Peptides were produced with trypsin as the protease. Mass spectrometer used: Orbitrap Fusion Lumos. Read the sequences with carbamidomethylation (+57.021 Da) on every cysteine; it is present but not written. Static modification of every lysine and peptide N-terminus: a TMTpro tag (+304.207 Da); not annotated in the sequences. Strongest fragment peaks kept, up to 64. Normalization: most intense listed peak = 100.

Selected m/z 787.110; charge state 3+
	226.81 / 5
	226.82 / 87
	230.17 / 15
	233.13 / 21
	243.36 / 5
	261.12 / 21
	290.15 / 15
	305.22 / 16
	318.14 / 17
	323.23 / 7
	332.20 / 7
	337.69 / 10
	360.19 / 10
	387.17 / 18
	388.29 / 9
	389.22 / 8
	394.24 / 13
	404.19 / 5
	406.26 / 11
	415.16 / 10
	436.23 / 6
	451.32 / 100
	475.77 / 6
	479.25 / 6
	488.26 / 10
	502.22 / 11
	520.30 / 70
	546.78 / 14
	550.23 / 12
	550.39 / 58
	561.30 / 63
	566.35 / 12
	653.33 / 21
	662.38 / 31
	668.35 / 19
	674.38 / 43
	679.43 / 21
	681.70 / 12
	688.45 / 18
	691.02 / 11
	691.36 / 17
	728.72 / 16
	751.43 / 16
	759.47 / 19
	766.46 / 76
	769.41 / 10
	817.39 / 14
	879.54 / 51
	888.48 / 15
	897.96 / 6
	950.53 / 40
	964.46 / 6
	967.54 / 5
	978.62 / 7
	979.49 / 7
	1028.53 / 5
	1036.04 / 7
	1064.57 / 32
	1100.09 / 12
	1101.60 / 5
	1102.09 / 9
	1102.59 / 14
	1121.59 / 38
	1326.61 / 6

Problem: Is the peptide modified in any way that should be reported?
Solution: No, there is none to report.

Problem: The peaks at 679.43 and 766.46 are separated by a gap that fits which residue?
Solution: Difference 87.03, in line with serine (S) (residue mass 87.03).

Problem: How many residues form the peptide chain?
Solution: It contains 16 residues.

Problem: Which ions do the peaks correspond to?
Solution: 451.32 (y_1 +K), 550.39 (y_2 +V), 679.43 (y_3 +E), 766.46 (y_4 +S), 879.54 (y_5 +I), 978.62 (y_6 +V), 406.26 (b_1 +T), 520.30 (b_2 +N), 674.38 (b_4 +PG), 950.53 (b_6 +LY), 1064.57 (b_7 +N), 1121.59 (b_8 +G), 233.13 (int. PY-CO), 261.12 (int. PY), 318.14 (int. GPY), 360.19 (int. PYV), 305.22 (cleaved tag)

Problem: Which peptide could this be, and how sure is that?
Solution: TNPGLYNGPYVISEVK (99%)

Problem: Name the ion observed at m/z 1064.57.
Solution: At m/z 1064.57 the ion is b_7, which denotes the first 7 residues (TNPGLYN), charge 1+.

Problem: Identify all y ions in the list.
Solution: y1, y2, y3, y4, y5 and y6.